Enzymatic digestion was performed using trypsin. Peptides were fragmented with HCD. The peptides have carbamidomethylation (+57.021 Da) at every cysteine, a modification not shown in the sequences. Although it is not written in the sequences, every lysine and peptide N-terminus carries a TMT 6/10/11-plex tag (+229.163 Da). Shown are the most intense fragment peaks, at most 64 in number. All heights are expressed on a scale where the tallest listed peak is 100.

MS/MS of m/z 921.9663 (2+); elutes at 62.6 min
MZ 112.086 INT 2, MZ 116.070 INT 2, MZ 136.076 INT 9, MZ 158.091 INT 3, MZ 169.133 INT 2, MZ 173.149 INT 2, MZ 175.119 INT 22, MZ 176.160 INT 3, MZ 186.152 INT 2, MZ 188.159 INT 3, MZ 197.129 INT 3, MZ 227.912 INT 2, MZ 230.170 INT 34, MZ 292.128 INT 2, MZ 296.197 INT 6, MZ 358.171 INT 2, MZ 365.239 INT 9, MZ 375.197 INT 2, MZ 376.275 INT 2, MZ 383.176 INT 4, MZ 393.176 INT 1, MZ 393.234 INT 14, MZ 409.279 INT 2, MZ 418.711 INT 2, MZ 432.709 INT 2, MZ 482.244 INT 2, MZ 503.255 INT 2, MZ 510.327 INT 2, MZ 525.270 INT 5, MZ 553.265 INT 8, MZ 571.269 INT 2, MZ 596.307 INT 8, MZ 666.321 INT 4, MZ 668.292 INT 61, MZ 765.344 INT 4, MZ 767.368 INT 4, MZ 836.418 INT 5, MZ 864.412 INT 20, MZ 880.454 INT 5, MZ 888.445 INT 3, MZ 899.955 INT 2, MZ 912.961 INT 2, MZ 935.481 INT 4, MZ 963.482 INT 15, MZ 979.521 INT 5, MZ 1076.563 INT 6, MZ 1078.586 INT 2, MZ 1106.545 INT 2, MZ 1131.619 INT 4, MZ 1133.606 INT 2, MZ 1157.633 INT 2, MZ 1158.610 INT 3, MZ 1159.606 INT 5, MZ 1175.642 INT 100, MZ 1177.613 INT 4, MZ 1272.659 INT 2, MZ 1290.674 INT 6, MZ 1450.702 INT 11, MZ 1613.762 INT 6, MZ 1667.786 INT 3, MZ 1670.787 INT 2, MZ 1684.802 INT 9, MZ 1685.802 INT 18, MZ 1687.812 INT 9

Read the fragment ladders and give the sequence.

Neutral precursor mass: 1841.918 Da, from m/z 921.9663 at charge 2+.

We read the y series from the C-terminus, starting from water plus a proton (19.018):
y1 175.119: +156.101 = R
y3 375.197: +200.078 = a gap, perhaps A + E
y4 503.255: +128.058 = Q
y5 666.321: +163.066 = Y
y6 767.368: +101.047 = T
y7 880.454: +113.086 = L/I
y8 979.521: +99.067 = V
y9 1078.586: +99.065 = V
y10 1175.642: +97.056 = P
y11 1290.674: +115.032 = D
y12 1450.702: +160.028 = C(+57.02)
What remains between the final y ion and the whole peptide (MH+)? 392.22 = Y with the terminal +229.16

From a start of one proton (1.007), the b ions read from the N-terminal end:
b1 393.234: +392.227 = Y with the terminal +229.16
b2 553.265: +160.031 = C(+57.02)
b3 668.292: +115.027 = D
b4 765.344: +97.052 = P
b5 864.412: +99.068 = V
b6 963.482: +99.070 = V
b7 1076.563: +113.081 = L/I
b8 1177.613: +101.050 = T

These singly charged ions give only part of the sequence: YCDPVVLTYQ[gap 200.078]R. L = Leu or Ile.

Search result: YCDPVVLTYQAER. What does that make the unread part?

200.078 = AE (calculated 200.080)
Calculated mass 1841.918 Da; observed 1841.918 Da.

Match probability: 99%
Fragment assignments: {"imm. R-NH3": 112.086, "imm. Y": 136.076, "y1-NH3": 158.091, "int(PV-CO)": 169.133, "y1": 175.119, "int(PV)": 197.129, "intact tag": 230.170, "int(YQ)": 292.128, "int(PVV)": 296.197, "y3-NH3": 358.171, "a1": 365.239, "y3": 375.197, "int(TYQ)": 393.176, "b1": 393.234, "int(PVVL)": 409.279, "y4": 503.255, "int(PVVLT)": 510.327, "a2": 525.270, "b2": 553.265, "y5": 666.321, "b3": 668.292, "b4": 765.344, "y6": 767.368, "a5": 836.418, "b5": 864.412, "y7": 880.454, "p-H2O^2": 912.961, "a6": 935.481, "b6": 963.482, "y8": 979.521, "b7": 1076.563, "y9": 1078.586, "y10-H2O": 1157.633, "y10-NH3": 1158.610, "b8-H2O": 1159.606, "y10": 1175.642, "b8": 1177.613, "y11-H2O": 1272.659, "y11": 1290.674, "y12": 1450.702}